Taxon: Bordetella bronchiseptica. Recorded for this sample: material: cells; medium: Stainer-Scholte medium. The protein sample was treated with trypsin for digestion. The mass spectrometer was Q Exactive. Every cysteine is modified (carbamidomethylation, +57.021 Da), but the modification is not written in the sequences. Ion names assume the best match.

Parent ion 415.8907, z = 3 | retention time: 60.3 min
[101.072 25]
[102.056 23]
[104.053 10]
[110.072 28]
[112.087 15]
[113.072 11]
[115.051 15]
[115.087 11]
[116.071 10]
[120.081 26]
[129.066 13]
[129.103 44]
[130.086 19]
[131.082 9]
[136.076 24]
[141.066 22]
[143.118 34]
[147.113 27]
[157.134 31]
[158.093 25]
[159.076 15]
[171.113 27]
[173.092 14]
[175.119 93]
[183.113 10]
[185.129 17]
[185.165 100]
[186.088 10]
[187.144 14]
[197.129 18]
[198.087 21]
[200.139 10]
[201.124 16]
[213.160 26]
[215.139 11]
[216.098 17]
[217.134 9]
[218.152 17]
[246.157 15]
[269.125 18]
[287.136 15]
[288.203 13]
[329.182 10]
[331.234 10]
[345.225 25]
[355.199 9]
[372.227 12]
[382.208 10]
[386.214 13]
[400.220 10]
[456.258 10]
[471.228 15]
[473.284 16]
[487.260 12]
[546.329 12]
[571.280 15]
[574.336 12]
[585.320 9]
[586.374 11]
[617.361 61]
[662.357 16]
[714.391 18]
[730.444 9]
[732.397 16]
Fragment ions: y1 +R = 175.119, y2 +A = 246.157, y3 +V = 345.225, y4 +Q = 473.284, y5 +T = 574.336, y7 +GT = 732.397, b2 +GG = 115.051, b3 +A = 186.088, b8 = 571.280, y4-NH3 = 456.258, y7-H2O = 714.391, a3 = 158.093, internal-GGT-H2O = 198.087, internal-GGT = 216.098, internal-AGGT = 287.136, internal-TQV = 329.182, internal-TQVA = 400.220, Q immonium = 101.072, R-NH3 immonium = 112.087
Interpretation: GGAGGTIGTTQVAR [secure]
Mods: none
Elemental formula: C50H88N18O19
Calculated mass: 1244.6473 Da
Precursor error: +2.4 ppm
Share of listed intensity explained: 30%
Bonds covered: 9 of 13
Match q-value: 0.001
Measured neutral mass: 1244.650 Da
Order taken from the database: G4-I7
Likely interfering peptide: VLAGSALAK (2+, m/z 415.26): y1 = 147.113, b2 = 213.160, y2 = 218.152, y3 = 331.234, y6 = 546.329, y7 = 617.361, y8 = 730.444